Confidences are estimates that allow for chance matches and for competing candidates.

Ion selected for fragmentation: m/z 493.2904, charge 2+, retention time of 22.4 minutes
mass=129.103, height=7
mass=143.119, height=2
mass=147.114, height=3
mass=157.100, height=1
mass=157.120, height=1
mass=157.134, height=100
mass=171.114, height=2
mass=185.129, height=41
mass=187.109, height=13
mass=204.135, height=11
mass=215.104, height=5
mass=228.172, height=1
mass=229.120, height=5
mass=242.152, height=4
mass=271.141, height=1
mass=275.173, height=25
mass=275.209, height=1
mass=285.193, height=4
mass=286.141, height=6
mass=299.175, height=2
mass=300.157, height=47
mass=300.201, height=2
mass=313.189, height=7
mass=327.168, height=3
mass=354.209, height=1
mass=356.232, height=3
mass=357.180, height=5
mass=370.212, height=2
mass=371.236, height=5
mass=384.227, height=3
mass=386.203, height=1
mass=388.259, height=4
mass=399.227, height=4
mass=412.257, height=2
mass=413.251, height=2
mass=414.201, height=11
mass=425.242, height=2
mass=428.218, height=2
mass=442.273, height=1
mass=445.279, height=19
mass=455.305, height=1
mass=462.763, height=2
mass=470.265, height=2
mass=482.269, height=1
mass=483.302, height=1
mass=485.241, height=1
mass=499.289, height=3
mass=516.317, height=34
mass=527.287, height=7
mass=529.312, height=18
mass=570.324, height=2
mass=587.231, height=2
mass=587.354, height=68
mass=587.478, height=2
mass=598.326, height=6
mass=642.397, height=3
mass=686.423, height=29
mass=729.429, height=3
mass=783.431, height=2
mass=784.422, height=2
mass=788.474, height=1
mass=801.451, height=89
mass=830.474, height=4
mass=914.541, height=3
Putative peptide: ALDVAAGIAGK, probability 0.99
Chemical formula: C43H76N12O14
Explained intensity: 85%
Cleavages seen: 10 of 10
Protein: Universal stress protein (C3Y92_05335, A0A4P6HIP6)
Observed mass: 984.566 Da
Ions assigned:
mz,ion
157.134,a(2)
801.451,y(9)
587.354,y(7)
300.157,b(3)
185.129,b(2)
516.317,y(6)
686.423,y(8)
275.173,y(3)
445.279,y(5)
187.109,y(2)-NH3
204.135,y(2)
129.103,y(1)-H2O
313.189,int AAGI
286.141,int DVA
598.326,b(7)
357.180,int DVAA
229.120,int LD
215.104,int DV
399.227,b(4)
388.259,y(4)
242.152,int VAA
499.289,y(6)-NH3
147.114,y(1)
914.541,y(10)
143.119,int VA-CO
299.175,int VAAG
570.324,y(7)-NH3
784.422,y(9)-NH3
470.265,b(5)
171.114,int VA
Probably mixed in: GVTSLPGSLR, charge 2, m/z 493.79; its peaks: b(2) 157.100, y(5) 529.312, y(6) 642.397, y(7) 729.429, y(8) 830.474

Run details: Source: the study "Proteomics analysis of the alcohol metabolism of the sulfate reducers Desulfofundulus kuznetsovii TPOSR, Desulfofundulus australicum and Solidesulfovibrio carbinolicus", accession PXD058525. Experimental condition: material: cells; genotype: wild type; treatment: electron donor: methanol; dose: 20 mM; medium: sulfate basal medium with cobalt and vitamin B12; time: mid-exponential phase. Cleavage enzyme: trypsin. Note that the data were acquired on Orbitrap Exploris 480 with HCD fragmentation.